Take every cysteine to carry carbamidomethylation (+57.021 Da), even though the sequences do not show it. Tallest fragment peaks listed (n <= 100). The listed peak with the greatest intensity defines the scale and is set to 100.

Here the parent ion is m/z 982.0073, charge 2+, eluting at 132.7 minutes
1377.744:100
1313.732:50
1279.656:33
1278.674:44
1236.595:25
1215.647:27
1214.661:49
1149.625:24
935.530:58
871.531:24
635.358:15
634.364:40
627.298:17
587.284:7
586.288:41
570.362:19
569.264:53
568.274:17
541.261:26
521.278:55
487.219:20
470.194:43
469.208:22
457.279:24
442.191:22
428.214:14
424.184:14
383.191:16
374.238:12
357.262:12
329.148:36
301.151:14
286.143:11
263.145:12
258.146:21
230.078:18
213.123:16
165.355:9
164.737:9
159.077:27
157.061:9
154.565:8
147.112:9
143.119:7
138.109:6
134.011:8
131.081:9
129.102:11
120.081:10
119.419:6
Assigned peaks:
y1	147.112
y3	374.238
y4	521.278
y5	634.364
y8	935.530
y10	1149.625
y11	1278.674
y12	1377.744
b2	159.077
b3	258.146
b5	487.219
b6	586.288
y1-H2O	129.102
y4-CH4SO	457.279
y5-CH4SO	570.362
y8-CH4SO	871.531
y12-CH4SO	1313.732
b5-H2O	469.208
b5-NH3	470.194
b6-H2O	568.274
b6-NH3	569.264
a2	131.081
int(DN)	230.078
int(AVD)	286.143
int(VDN)	329.148
int(VDNV)	428.214
Interpretation: SAVDNVVEDVSTIIM[Oxidation]NIK
Reliability: 0.99
Modifications: oxidation on M15 | Calculated mass: 1961.9980 Da | Error: +1.1 ppm | Bond coverage: 11 of 17 | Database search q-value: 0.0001 | From protein: DNA-directed RNA polymerase subunit alpha (rpoA, P66705) | Position in protein: 66-83 | Taxon: Staphylococcus aureus | Peptide ends: one end was not made by the enzyme

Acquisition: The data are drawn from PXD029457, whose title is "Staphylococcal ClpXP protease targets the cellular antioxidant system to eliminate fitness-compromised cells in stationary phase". Organism(s): Staphylococcus aureus. The digest was prepared with trypsin. The data come from Orbitrap Fusion Lumos.